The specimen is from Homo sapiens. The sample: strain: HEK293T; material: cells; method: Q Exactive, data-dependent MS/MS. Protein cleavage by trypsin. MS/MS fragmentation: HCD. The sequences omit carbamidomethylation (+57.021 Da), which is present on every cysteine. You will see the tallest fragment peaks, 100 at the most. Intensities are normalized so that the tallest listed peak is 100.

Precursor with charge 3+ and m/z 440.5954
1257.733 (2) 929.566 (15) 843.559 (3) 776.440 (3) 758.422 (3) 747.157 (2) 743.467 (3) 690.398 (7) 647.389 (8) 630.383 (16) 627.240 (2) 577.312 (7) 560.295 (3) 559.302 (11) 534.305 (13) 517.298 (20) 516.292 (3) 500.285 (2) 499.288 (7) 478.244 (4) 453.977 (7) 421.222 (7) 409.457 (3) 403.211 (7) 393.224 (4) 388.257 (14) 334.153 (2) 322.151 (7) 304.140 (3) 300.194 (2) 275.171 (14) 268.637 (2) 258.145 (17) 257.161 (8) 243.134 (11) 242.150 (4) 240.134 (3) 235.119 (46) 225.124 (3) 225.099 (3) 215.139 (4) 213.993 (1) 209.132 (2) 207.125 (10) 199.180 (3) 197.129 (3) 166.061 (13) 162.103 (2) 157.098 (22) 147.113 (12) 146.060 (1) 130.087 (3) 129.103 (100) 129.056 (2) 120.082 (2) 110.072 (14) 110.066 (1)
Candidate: (+43.01)-LPHSVLLEIQK
Est. probability: 99%
PTMs: carbamylation on the N-terminus | Calculated monoisotopic mass: 1318.7609 Da | Precursor error: +2.6 ppm | Cleavages seen: 9 of 10 | Source protein: Phosphoserine aminotransferase (PSAT1, Q9Y617) | Taxon: Homo sapiens | Order not shown by the fragments: P2-H3
Peak identities: 110.072: immonium H | 129.103: a1 | 130.087: y1-NH3 | 147.113: y1 | 157.098: b1 | 207.125: internal PH-CO | 215.139: internal LE-CO | 225.099: internal HS | 225.124: internal LE-H2O | 235.119: internal PH | 242.150: internal IQ | 243.134: internal LE | 257.161: y2-H2O | 258.145: y2-NH3 | 275.171: y2 | 300.194: internal SVL | 304.140: internal PHS-H2O | 322.151: internal PHS | 388.257: y3 | 421.222: internal PHSV | 478.244: b4 | 499.288: y4-H2O | 517.298: y4 | 534.305: internal PHSVL | 559.302: b5-H2O | 577.312: b5 | 630.383: y5 | 647.389: internal PHSVLL | 690.398: b6 | 743.467: y6 | 929.566: y8